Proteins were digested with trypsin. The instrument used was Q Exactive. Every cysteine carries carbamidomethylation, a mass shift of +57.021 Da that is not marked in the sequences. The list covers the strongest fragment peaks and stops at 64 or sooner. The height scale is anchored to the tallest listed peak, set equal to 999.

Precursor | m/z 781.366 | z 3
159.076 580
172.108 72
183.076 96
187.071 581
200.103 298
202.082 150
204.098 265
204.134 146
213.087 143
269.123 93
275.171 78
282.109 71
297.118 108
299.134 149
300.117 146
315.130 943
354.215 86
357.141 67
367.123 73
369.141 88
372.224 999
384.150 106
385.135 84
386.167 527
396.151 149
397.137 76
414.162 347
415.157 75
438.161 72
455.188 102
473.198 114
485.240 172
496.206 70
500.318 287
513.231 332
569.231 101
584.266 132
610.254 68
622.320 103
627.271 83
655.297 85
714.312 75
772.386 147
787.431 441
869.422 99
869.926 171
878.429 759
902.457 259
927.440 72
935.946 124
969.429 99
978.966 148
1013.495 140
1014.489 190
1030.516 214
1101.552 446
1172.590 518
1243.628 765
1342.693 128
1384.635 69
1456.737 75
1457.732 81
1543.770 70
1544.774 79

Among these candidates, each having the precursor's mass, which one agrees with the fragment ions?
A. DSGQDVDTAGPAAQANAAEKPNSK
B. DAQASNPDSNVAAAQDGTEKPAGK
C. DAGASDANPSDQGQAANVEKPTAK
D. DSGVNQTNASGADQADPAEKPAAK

B fits best. Match counts for b and y ions: 0 for A, 22 for B, 6 for C and 1 for D.

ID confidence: secure
Ion assignments:
y2 +GK	204.134
y3 +A	275.171
y4 +P	372.224
y5 +K	500.318
y8 +GTE	787.431
y9 +D	902.457
y10 +Q	1030.516
y11 +A	1101.552
y12 +A	1172.590
y13 +A	1243.628
y13^2+	622.320
y14 +V	1342.693
y15 +N	1456.737
y16 +S	1543.770
y16^2+	772.386
y18^2+ +PD	878.429
y20^2+ +SN	978.966
y21^2+ +A	1014.489
b2 +DA	187.071
b3 +Q	315.130
b4 +A	386.167
b5 +S	473.198
y4-H2O	354.215
y10-NH3	1013.495
y18-H2O^2+	869.422
b3-H2O	297.118
b4-NH3	369.141
b5-H2O	455.188
b6-H2O	569.231
a2	159.076
int AQ-CO	172.108
int AQ	200.103
int SN	202.082
int PD	213.087
int PDS-H2O	282.109
int SNP	299.134
int PDS	300.117
int SNPD	414.162
int PDSNV	513.231
int PDSNVA	584.266
y18-H2O^2+ isotope	869.926
y15 isotope	1457.732
y16 isotope	1544.774